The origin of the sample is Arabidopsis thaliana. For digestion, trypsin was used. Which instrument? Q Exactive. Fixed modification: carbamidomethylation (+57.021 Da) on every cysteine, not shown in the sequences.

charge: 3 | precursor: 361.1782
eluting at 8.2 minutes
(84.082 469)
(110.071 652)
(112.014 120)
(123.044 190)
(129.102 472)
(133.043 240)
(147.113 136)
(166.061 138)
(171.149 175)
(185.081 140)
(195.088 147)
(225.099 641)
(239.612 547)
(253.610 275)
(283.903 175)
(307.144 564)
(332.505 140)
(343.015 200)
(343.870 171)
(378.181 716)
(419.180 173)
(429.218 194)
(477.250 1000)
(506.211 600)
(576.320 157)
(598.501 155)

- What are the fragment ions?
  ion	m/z
Imm-K-NH3	84.082
Imm-H	110.071
y1-H2O	129.102
Imm-C(cam)	133.043
y1	147.113
b4++	185.081
int(GH)	195.088
b2	225.099
b5++	253.610
y2	307.144
y3	378.181
int(HSGH)	419.180
y8++	429.218
y4	477.250
b5	506.211
y5	576.320

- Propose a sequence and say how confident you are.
  SHSGHVVACK
Confidence in the match: 0.99
Next best: none found

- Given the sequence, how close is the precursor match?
  The calculated m/z is 361.1784, so the error is -0.6 ppm.

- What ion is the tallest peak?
  m/z: 477.250 | Ion: y4 | Description: the last 4 residues (VACK), charge 1+

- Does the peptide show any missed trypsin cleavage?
  Zero missed sites.